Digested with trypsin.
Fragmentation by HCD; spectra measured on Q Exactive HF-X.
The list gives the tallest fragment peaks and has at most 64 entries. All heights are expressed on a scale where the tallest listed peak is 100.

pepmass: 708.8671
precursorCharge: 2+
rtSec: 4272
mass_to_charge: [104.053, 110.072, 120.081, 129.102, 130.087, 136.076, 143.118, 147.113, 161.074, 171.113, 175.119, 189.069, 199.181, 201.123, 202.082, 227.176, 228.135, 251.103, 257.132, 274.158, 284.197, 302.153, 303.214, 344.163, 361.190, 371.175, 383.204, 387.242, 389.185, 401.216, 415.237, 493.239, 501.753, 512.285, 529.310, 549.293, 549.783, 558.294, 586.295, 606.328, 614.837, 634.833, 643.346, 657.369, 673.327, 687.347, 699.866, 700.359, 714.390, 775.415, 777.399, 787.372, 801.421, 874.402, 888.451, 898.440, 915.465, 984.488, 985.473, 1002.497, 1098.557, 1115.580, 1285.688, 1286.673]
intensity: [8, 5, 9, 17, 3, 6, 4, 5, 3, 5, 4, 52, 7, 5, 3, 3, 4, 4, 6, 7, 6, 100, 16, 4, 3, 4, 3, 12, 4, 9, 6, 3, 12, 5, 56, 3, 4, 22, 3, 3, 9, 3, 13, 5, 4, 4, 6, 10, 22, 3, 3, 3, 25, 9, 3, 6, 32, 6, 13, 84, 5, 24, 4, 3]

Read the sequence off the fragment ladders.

From precursor m/z 708.8671 and charge 2+, the neutral mass comes to 1415.720 Da.

y series, C-terminal residue first, counted from water plus a proton (19.018):
y1 147.113: +128.095 = K
y2 303.214: +156.101 = R
y4 529.310: +226.096 = maybe E + P; order not shown
y5 657.369: +128.059 = Q
y6 714.390: +57.021 = G
y7 801.421: +87.031 = S
y8 915.465: +114.044 = N
y9 1002.497: +87.032 = S
y10 1115.580: +113.083 = L/I
y12 1285.688: +170.108 = maybe A + V, or G + L/I; order not shown
Subtracting the last y ion from MH+: 131.04 = M

b series, N-terminal residue first, counted from a proton (1.007):
b2 189.069: +188.062 = maybe G + M, or S + T; order not shown
b3 302.153: +113.084 = L/I
b4 415.237: +113.084 = L/I
b? 985.473: +570.236 = an unread stretch
Spacing between the final b ion and MH+ minus water: 413.24 = an unread stretch

The complement of y 1285.688 lies 57.02 from b 189.069: G
The complement of y 529.310 lies 97.05 from b 985.473: P
The complement of y 303.214 lies 129.05 from b 985.473: E

MGLLSNSGQPERK matches; calculated mass 1415.719 Da. These steps cannot tell L from I.

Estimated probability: 0.99
Fragment assignments:
  104.053 immonium M
  129.102 y1-18
  130.087 y1-17
  143.118 internal GL-28
  147.113 y1
  161.074 a2
  171.113 internal GL
  189.069 b2
  199.181 internal LL-28
  201.123 internal LS
  202.082 internal SN
  227.176 internal LL
  274.158 a3
  284.197 internal GLL
  302.153 b3
  303.214 y2
  383.204 internal PER
  387.242 a4
  401.216 y7^2+
  415.237 b4
  493.239 y9-17^2+
  501.753 y9^2+
  512.285 y4-17
  529.310 y4
  549.293 y10-18^2+
  549.783 y10-17^2+
  558.294 y10^2+
  606.328 y11-17^2+
  614.837 y11^2+
  634.833 y12-17^2+
  643.346 y12^2+
  657.369 y5
  699.866 precursor-18^2+
  700.359 precursor-17^2+
  714.390 y6
  801.421 y7
  898.440 y8-17
  915.465 y8
  984.488 y9-18
  985.473 b10
  1002.497 y9
  1098.557 y10-17
  1115.580 y10
  1285.688 y12